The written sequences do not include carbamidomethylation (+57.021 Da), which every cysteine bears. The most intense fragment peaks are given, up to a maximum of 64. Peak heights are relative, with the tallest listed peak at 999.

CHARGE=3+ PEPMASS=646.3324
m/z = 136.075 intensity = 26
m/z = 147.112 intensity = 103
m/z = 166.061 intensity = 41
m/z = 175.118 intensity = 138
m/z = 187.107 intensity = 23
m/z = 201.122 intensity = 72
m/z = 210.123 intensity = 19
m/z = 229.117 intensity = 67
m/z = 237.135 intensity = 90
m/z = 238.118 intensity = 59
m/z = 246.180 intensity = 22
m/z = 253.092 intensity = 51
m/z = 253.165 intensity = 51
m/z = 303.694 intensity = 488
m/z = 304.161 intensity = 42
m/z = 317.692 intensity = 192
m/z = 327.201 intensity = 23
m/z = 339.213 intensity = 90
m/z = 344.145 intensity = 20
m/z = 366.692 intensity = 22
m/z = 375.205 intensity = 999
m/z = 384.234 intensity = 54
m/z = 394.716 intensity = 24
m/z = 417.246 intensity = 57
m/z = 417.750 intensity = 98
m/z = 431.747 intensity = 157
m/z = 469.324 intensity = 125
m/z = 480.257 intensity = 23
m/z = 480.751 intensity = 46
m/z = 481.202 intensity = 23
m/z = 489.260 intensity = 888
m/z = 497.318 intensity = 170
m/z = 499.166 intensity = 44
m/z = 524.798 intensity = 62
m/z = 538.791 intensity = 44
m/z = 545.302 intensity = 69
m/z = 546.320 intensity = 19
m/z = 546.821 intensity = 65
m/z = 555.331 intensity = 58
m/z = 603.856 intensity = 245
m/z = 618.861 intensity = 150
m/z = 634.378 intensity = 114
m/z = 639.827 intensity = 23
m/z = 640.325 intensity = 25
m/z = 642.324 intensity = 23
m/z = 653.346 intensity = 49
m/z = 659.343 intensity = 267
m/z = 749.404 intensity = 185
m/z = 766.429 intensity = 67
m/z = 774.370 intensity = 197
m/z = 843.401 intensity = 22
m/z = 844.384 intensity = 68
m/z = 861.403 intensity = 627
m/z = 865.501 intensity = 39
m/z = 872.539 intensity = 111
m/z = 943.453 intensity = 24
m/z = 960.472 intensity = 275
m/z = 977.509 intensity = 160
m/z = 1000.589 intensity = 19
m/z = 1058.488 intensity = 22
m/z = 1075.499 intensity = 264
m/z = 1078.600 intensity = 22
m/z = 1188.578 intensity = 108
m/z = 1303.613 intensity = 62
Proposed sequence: LRNLHDLDVSDNQLER
Chance of being right: 99%
PTMs: none
Molecular formula: C80H133N27O29
Precursor error: -0.5 ppm
Explained intensity: 74%
Bond coverage: 13 of 15
Protein's organism: Homo sapiens
Order not shown by the fragments: L1-N3
Identified fragments:
  175.118 y(1)
  187.107 int VS
  201.122 int DL-CO
  229.117 int DL
  253.092 int HD
  253.165 b(2)-NH3
  304.161 y(2)
  317.692 b(5)++
  344.145 int DLD
  366.692 b(6)-NH3++
  375.205 b(6)++
  384.234 b(3)
  417.246 y(3)
  431.747 b(7)++
  469.324 a(4)
  480.257 b(8)-H2O++
  480.751 b(8)-NH3++
  481.202 int HDLD
  489.260 b(8)++
  497.318 b(4)
  538.791 b(9)++
  545.302 y(4)
  634.378 b(5)
  639.827 b(11)++
  640.325 parent-H2O+++
  642.324 y(5)-NH3
  659.343 y(5)
  749.404 b(6)
  774.370 y(6)
  843.401 y(7)-H2O
  844.384 y(7)-NH3
  861.403 y(7)
  943.453 y(8)-NH3
  960.472 y(8)
  977.509 b(8)
  1075.499 y(9)
  1188.578 y(10)
  1303.613 y(11)

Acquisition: The specimen is from Homo sapiens. Sample conditions: material: urine; method: MStern blot, Q Exactive, 75 min gradient, DDA. Proteins were digested with trypsin. The fragments were produced by HCD.